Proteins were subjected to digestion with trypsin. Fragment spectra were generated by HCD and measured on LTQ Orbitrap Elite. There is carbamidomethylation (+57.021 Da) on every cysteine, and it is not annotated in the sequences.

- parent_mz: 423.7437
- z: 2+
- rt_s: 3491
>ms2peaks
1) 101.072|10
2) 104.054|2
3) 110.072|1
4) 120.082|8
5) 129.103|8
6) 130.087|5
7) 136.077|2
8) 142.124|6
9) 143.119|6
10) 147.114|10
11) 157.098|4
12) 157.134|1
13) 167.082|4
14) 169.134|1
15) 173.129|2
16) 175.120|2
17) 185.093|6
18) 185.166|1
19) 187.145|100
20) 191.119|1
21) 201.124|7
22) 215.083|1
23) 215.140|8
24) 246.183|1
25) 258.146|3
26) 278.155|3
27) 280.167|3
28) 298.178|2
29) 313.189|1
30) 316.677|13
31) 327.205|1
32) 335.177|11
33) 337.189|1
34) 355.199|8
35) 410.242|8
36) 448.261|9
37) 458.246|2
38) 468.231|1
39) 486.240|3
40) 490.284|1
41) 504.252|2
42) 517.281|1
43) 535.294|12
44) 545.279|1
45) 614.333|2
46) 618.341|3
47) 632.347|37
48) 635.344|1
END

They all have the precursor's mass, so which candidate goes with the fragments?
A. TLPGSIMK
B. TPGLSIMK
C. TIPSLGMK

C. Matched b and y ion counts: 6 for A, 2 for B and 8 for C.

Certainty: secure, 99%
Fragment assignments:
147.114,y1
278.155,y2
335.177,y3
448.261,y4
535.294,y5
632.347,y6
316.677,y6++
215.140,b2
129.103,y1-H2O
130.087,y1-NH3
517.281,y5-H2O
614.333,y6-H2O
187.145,a2
157.098,int. PS-CO
167.082,int. PS-H2O
173.129,int. SL-CO
185.093,int. PS
201.124,int. SL
258.146,int. SLG
280.167,int. IPS-H2O
298.178,int. IPS
355.199,int. PSLG
486.240,int. PSLGM
104.054,immonium M